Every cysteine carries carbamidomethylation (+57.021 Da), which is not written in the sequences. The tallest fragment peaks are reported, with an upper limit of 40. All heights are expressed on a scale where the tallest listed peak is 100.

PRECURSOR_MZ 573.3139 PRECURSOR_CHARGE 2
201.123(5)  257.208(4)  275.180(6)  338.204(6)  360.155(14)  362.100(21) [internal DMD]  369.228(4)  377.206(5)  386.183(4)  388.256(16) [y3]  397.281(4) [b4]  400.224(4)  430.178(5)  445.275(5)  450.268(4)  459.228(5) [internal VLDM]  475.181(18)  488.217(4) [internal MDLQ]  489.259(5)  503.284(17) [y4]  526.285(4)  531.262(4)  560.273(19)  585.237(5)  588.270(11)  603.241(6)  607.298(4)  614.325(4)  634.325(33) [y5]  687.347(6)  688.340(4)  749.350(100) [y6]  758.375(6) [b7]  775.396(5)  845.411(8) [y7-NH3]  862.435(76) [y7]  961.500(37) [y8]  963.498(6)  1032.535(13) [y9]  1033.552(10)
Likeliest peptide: IAVLDMDLQK [99%]
Chemical formula: C50H88N12O16S | Precursor error: -2.6 ppm | Share of listed intensity explained: 66% | From protein: T-complex protein 1 subunit alpha (cct1, O94501) | Measured neutral mass: 1144.613 Da | Order not shown by the fragments: L8-K10

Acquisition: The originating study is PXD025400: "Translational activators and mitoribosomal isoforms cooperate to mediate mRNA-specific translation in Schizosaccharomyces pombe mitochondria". Sample source (organism): Schizosaccharomyces pombe 927. Conditions of this sample: material: mitochondria; extract: anti-cMyc immunoprecipitate. Digestion protease: trypsin. The mass spectrometer used for acquisition was timsTOF Pro.